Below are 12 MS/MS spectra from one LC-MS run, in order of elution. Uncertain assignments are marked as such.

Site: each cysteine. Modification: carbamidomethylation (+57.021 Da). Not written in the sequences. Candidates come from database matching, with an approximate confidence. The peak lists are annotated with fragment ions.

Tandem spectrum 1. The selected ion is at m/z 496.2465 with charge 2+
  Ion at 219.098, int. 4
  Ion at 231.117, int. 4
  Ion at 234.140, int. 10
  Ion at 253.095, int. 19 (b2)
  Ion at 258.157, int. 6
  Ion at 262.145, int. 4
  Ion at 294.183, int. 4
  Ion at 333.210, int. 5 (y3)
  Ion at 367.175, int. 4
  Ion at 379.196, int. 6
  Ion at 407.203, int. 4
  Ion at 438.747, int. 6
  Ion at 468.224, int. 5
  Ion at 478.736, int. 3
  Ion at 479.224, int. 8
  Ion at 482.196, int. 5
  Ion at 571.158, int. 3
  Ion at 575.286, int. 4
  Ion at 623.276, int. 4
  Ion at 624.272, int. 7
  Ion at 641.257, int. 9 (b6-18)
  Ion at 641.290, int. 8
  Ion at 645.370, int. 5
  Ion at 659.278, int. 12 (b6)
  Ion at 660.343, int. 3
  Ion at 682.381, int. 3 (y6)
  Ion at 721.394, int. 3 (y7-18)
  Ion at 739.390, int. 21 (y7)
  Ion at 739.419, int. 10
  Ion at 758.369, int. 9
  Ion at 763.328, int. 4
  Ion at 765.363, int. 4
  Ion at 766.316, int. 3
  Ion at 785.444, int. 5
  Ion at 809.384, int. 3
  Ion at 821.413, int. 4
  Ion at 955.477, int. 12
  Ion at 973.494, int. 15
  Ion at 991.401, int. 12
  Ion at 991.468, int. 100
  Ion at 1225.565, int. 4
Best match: DHGTTFVSK
Confidence: tentative, 55%
Measured neutral mass: 990.478 Da

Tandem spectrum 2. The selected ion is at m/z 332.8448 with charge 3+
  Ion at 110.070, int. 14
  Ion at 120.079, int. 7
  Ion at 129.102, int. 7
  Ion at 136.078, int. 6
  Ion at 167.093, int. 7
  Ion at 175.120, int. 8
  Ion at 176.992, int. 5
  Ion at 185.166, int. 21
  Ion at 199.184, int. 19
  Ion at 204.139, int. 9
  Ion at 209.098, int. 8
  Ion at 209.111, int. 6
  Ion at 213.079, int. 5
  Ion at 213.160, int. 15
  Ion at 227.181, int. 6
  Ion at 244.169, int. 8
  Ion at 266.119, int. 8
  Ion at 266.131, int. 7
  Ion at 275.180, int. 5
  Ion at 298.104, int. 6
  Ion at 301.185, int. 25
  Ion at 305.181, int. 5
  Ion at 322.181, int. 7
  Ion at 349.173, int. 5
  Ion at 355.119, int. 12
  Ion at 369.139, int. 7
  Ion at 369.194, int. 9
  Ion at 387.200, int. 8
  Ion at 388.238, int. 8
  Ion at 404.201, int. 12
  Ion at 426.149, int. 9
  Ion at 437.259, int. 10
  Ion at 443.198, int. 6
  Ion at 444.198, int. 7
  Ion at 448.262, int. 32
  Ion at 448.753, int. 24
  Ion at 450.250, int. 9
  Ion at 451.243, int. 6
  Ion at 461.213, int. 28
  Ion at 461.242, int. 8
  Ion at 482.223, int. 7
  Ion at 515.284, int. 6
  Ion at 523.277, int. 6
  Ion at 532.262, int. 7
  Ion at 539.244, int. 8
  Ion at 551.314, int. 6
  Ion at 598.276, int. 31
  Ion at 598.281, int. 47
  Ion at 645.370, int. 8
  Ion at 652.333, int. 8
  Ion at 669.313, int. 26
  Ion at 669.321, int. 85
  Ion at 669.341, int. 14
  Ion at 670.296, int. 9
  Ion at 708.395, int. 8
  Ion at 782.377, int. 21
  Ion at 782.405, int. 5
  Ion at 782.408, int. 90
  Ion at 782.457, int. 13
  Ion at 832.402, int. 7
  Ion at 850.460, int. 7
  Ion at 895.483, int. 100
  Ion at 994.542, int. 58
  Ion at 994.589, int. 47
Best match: not identified
Measured neutral mass: 995.513 Da

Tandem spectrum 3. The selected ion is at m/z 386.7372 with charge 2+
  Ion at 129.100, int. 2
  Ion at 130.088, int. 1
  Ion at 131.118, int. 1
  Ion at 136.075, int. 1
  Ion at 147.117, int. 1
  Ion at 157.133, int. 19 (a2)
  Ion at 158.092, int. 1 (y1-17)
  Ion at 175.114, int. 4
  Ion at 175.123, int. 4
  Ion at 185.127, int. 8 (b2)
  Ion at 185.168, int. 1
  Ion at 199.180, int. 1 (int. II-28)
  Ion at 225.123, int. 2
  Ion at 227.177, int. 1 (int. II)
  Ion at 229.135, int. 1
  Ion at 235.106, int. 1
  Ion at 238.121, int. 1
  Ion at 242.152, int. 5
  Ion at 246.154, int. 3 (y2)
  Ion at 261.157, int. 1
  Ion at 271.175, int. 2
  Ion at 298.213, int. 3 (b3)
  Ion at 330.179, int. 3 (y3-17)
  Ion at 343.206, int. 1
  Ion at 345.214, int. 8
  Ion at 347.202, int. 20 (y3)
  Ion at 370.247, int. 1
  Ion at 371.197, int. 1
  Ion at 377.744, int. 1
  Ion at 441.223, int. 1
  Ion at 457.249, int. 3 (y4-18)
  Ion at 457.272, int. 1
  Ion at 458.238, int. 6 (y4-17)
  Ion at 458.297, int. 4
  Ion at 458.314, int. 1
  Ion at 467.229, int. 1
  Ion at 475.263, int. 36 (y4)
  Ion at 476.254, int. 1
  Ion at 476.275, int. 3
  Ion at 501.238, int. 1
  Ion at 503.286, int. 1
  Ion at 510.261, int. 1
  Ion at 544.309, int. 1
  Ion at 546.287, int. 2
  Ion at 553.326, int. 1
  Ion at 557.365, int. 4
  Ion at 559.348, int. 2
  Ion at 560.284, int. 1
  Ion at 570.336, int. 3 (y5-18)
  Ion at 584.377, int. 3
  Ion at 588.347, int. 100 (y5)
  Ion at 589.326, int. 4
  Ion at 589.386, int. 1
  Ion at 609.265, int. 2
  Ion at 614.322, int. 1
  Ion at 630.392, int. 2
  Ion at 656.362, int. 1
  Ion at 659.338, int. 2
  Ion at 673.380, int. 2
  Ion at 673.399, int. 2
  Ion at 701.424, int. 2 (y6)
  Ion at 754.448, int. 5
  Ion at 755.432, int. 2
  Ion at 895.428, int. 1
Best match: AIIQTAR
Confidence: good, 95%
PTMs: none; Measured neutral mass: 771.460 Da

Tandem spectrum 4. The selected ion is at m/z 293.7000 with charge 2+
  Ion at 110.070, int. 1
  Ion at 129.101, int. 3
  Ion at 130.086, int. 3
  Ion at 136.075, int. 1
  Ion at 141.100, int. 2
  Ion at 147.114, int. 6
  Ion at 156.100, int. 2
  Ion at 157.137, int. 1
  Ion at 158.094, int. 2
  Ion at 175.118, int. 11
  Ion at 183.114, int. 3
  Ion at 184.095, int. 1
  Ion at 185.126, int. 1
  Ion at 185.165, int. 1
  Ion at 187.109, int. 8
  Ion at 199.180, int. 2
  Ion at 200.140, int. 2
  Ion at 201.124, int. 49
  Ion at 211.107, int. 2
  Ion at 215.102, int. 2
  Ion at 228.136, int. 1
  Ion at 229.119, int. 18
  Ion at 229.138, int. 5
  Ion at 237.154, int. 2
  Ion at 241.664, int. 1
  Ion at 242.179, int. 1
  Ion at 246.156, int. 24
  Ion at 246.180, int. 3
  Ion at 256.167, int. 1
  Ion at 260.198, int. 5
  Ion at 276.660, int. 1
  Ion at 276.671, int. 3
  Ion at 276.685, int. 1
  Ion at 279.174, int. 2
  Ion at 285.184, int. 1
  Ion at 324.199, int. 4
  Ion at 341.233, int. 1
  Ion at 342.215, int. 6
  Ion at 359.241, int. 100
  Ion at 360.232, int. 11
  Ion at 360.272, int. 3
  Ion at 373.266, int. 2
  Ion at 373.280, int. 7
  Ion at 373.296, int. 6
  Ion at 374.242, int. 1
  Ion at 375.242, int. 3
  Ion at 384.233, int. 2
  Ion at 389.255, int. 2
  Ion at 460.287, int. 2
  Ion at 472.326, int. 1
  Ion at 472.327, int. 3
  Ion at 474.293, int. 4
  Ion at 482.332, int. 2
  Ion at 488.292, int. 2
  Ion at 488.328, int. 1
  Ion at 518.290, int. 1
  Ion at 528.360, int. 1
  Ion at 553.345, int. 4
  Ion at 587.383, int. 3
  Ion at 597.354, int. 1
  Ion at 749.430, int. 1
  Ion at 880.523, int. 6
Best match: no confident match
Measured neutral mass: 585.385 Da

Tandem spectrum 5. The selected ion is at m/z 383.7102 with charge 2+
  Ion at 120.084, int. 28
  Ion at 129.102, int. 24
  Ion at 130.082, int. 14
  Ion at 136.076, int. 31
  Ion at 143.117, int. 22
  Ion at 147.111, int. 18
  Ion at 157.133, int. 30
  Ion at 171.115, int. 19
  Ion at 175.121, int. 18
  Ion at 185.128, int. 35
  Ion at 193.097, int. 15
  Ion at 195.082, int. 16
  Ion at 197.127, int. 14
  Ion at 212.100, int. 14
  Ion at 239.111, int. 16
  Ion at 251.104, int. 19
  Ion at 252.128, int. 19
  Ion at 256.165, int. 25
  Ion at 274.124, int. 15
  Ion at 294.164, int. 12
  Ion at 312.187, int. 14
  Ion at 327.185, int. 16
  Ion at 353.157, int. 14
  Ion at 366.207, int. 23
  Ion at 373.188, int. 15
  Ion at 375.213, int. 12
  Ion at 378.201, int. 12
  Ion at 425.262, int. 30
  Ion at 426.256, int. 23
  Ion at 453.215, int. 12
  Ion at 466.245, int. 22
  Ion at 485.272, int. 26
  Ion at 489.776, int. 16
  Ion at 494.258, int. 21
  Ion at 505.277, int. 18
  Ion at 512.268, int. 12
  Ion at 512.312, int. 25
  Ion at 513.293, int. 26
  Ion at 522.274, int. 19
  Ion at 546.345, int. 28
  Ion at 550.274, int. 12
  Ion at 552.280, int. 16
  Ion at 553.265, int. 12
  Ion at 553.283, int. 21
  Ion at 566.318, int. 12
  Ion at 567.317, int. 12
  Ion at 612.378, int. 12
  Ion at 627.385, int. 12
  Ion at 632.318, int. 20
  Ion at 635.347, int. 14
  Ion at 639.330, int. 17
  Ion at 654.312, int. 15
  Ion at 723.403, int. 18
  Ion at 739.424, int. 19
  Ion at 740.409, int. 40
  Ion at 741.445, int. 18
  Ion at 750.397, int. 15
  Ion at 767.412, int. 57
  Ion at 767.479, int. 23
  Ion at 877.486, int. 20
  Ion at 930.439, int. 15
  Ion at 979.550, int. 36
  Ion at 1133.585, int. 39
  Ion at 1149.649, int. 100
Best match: not identified
Measured neutral mass: 765.406 Da

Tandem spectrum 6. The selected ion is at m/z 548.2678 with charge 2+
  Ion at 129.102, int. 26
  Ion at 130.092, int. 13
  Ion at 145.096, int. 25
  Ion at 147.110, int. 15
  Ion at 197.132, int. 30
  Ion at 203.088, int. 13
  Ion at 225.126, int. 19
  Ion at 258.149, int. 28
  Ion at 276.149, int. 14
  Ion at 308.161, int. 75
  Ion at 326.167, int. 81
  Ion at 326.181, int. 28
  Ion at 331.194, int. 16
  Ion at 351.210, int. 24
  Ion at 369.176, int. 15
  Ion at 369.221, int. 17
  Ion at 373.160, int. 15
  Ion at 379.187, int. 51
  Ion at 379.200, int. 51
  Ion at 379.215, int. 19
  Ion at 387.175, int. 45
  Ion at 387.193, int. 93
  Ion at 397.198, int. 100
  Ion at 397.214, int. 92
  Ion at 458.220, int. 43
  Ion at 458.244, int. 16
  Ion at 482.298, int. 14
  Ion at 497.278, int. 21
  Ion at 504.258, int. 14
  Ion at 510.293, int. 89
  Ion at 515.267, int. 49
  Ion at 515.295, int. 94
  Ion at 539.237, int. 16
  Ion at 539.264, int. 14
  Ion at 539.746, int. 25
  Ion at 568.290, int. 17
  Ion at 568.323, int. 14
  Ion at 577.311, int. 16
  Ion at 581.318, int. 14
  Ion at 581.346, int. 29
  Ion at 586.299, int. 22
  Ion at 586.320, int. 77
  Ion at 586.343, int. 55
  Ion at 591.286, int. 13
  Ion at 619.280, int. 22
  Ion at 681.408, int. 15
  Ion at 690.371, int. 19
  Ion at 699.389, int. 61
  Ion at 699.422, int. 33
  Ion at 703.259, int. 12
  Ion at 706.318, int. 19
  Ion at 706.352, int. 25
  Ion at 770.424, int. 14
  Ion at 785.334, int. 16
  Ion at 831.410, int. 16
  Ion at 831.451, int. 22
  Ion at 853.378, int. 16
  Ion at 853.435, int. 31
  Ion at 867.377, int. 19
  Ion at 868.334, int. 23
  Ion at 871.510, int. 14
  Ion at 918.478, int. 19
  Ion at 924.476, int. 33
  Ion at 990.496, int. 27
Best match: no peptide assigned
Measured neutral mass: 1094.521 Da

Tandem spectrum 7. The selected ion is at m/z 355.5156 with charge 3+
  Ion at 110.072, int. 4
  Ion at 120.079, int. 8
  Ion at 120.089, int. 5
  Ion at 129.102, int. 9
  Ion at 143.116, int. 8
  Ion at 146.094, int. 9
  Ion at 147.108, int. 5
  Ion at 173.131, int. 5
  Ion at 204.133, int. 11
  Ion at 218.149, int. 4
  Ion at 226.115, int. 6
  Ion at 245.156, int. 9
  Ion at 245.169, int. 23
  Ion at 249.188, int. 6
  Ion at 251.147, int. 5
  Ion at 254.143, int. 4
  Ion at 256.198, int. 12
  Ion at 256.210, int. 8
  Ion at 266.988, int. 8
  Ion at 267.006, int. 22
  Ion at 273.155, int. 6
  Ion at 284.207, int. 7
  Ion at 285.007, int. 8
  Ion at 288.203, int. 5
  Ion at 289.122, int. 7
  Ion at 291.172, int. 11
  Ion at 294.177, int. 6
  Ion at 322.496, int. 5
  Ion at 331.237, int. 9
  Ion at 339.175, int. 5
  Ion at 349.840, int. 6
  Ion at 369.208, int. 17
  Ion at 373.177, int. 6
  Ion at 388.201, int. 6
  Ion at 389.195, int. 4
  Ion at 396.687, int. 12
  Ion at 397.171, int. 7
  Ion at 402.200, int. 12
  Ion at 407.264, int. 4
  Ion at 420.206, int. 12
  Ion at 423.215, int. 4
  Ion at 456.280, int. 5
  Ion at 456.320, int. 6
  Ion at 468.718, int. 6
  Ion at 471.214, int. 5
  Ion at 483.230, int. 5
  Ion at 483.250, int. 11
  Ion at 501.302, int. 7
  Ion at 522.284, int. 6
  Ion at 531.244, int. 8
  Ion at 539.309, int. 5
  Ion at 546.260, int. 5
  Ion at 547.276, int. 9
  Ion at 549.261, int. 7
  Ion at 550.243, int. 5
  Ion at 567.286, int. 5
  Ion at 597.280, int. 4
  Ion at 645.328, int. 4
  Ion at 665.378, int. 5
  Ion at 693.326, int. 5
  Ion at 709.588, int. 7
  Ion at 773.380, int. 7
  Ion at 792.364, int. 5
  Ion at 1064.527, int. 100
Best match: unknown
Measured neutral mass: 1063.525 Da

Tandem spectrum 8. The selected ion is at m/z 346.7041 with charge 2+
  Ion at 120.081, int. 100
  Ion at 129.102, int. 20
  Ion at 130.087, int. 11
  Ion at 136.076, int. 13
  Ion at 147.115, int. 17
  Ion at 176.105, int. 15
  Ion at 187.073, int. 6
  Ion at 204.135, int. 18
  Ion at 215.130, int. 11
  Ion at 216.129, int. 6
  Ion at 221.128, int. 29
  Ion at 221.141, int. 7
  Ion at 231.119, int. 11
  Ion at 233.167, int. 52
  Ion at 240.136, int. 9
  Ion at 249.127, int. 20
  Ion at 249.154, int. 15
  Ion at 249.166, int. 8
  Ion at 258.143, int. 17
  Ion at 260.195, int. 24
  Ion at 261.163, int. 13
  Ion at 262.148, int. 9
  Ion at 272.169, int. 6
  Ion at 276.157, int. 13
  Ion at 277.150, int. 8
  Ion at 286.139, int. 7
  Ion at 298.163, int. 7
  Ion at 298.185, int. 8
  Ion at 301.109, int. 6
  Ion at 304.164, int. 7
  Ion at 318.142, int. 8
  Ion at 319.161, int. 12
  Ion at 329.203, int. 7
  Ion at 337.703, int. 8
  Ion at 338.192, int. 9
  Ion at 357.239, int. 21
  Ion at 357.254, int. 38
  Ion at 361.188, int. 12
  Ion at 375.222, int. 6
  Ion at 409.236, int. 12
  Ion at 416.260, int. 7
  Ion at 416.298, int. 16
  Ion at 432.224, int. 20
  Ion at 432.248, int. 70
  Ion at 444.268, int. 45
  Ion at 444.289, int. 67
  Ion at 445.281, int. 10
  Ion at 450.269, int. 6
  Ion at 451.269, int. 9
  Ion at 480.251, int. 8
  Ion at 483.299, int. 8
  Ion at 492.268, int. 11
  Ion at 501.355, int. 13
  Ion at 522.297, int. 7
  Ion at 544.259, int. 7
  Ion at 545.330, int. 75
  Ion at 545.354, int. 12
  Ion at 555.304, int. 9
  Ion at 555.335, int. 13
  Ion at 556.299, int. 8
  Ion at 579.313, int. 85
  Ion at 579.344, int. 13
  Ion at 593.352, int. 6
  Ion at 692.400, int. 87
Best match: unidentified
Measured neutral mass: 691.394 Da

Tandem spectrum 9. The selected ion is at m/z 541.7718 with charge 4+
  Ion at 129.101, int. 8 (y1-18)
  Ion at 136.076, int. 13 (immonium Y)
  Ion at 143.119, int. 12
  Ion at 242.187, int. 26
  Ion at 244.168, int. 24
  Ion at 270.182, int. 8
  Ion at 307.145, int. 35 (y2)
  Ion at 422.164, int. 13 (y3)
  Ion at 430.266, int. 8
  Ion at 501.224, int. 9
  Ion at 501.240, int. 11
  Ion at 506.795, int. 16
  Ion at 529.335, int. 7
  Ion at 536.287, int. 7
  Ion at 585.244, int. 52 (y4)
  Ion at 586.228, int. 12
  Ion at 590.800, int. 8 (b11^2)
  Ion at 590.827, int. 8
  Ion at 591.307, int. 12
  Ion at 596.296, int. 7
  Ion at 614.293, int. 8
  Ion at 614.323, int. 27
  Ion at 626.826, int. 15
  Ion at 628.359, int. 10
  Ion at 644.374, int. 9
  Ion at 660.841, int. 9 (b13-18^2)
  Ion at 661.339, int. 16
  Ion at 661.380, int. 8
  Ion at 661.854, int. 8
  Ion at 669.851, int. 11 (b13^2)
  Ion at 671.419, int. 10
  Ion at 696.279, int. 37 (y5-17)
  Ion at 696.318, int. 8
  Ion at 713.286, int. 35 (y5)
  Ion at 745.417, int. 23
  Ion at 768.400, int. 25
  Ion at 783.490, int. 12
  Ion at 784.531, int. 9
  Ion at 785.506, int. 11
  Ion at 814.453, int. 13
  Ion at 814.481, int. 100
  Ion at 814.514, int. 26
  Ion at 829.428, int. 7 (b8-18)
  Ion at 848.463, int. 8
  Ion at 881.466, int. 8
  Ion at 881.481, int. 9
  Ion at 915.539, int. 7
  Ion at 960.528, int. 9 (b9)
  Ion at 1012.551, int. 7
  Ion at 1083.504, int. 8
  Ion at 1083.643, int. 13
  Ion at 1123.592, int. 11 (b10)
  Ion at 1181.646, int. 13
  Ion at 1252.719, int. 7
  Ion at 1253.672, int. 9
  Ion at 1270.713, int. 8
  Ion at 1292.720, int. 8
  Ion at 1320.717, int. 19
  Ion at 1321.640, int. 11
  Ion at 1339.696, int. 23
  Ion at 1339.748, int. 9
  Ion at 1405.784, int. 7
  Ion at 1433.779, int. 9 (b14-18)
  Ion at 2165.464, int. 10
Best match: TGHSLLHTLYGASLQYDCK
Confidence: good, 90%
PTMs: only the fixed ones; Measured neutral mass: 2163.058 Da

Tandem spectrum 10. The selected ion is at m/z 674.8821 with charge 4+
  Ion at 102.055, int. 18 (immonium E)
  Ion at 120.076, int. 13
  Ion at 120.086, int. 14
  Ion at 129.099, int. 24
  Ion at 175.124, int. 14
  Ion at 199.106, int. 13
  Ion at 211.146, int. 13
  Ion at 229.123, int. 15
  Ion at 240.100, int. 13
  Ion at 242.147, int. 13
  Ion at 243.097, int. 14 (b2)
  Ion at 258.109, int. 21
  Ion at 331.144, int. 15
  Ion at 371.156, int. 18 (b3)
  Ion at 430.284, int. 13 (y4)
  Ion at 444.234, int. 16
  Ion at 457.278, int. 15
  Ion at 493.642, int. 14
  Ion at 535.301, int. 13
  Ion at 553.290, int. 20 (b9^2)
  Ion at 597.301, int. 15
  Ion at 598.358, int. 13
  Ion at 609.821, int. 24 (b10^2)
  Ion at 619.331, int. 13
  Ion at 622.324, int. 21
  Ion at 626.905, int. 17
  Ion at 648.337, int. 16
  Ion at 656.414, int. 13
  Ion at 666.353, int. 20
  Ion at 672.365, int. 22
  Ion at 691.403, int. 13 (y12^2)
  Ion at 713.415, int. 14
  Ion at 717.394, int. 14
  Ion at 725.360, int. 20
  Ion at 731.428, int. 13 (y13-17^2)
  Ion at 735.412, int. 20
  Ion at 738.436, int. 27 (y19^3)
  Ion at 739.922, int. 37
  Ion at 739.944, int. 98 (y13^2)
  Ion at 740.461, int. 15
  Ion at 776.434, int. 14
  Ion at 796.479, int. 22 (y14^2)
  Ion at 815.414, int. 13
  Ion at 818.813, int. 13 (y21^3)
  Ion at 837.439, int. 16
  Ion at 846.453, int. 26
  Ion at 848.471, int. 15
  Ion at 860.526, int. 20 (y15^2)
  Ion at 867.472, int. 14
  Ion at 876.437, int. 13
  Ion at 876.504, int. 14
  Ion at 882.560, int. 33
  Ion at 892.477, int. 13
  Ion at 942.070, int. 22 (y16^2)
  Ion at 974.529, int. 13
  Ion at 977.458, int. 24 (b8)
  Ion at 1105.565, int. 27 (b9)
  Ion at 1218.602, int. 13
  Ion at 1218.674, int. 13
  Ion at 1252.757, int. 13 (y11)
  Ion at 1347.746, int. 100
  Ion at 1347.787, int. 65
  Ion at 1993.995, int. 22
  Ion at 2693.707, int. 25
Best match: (ac)-AEQLSDKYKIPETLRPLLEALAR
Confidence: good, 90%
PTMs: acetylation on the N-terminus; Measured neutral mass: 2695.499 Da

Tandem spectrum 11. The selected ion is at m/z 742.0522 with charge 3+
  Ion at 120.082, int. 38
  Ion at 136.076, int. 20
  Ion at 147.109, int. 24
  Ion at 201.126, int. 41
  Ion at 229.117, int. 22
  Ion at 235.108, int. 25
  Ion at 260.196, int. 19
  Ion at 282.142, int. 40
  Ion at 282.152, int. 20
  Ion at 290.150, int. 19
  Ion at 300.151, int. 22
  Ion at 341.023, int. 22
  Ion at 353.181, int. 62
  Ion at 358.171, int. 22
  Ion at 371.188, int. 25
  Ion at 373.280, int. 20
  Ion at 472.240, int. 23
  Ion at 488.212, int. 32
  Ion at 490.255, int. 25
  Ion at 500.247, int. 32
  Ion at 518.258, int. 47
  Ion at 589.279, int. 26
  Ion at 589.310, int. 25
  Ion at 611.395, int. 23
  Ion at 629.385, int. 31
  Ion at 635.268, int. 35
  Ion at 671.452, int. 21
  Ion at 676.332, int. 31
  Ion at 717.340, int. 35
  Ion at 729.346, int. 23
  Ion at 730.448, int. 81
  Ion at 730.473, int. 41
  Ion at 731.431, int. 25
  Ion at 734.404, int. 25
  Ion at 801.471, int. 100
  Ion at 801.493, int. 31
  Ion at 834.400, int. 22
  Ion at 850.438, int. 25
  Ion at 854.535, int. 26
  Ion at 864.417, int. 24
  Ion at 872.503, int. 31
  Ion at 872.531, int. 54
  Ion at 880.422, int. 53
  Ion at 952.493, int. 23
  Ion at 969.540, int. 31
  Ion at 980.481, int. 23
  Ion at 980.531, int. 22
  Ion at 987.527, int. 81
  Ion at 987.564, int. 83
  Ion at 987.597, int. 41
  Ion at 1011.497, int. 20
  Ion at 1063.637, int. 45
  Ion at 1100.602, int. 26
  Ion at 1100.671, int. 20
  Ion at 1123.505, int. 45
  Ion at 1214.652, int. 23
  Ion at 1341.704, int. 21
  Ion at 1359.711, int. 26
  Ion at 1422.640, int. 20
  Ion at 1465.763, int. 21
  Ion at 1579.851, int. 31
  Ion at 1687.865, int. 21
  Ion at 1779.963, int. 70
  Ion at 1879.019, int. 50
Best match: no confident match
Measured neutral mass: 2223.135 Da

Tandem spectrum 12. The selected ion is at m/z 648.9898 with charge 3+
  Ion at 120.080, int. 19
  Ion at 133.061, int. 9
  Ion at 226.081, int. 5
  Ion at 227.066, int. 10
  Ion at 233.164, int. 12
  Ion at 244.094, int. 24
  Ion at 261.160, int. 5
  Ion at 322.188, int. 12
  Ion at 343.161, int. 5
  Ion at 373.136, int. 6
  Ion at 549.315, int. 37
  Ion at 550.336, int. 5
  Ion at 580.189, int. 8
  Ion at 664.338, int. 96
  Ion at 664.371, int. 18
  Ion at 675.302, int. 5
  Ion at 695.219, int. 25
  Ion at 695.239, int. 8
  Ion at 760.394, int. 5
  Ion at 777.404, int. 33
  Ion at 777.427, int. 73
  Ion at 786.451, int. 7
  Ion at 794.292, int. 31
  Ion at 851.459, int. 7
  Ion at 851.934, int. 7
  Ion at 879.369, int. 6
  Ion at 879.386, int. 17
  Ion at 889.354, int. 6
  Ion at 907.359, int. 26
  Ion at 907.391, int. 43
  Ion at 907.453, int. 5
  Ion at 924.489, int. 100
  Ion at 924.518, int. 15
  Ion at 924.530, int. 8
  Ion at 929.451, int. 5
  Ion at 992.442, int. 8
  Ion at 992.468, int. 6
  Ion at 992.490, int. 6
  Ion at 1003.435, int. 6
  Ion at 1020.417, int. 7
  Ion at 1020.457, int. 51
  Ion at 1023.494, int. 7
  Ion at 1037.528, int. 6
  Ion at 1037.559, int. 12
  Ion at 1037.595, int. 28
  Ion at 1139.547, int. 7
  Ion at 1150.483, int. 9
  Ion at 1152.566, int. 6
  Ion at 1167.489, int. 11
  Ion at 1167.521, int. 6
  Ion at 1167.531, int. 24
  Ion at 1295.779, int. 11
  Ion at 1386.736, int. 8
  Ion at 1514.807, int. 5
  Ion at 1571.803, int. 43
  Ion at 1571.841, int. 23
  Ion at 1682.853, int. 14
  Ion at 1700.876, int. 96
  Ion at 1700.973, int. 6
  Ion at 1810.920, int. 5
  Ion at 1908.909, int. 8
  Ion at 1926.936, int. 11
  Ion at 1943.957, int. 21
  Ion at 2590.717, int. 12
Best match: unidentified
Measured neutral mass: 1943.948 Da

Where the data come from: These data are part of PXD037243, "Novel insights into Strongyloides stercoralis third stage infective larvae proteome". Species sampled: Strongyloides stercoralis. The proteins underwent trypsin digestion. Instrument: TripleTOF 5600.